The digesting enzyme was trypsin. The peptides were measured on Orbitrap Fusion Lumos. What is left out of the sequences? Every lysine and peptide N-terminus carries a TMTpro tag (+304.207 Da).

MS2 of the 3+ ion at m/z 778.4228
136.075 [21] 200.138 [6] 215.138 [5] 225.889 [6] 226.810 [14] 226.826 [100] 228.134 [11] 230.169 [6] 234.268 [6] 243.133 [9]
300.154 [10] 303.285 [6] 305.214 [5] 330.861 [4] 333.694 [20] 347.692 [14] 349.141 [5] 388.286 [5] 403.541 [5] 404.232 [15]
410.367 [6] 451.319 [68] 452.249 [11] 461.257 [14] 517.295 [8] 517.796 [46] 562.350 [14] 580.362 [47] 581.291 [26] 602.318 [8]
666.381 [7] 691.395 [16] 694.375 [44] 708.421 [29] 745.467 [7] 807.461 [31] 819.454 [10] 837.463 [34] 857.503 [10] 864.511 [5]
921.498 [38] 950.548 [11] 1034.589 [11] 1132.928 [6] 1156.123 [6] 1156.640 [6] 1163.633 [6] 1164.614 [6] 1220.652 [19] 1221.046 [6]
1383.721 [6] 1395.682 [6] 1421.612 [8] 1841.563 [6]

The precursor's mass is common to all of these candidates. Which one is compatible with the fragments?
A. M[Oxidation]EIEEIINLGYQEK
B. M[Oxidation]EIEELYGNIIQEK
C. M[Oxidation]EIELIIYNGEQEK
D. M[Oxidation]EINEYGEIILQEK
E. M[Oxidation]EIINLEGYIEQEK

The answer is E. Series b and y, matched ions: 7 for A, 7 for B, 7 for C, 6 for D and 14 for E.

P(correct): 99%
Marked peaks: immonium Y at 136.075, int. IN-CO at 200.138, int. EI-CO at 215.138, int. IN at 228.134, int. EI at 243.133, int. LEG at 300.154, whole tag at 305.214, y1 at 451.319, b1 at 452.249, b2-CH4SO at 517.295, y2-H2O at 562.350, y2 at 580.362, b2 at 581.291, a3 at 666.381, y3-NH3 at 691.395, b3 at 694.375, y3 at 708.421, b4 at 807.461, y4-H2O at 819.454, y4 at 837.463, b5-CH4SO at 857.503, b5 at 921.498, y5 at 950.548, b6 at 1034.589, b7 at 1163.633, b8 at 1220.652, b9 at 1383.721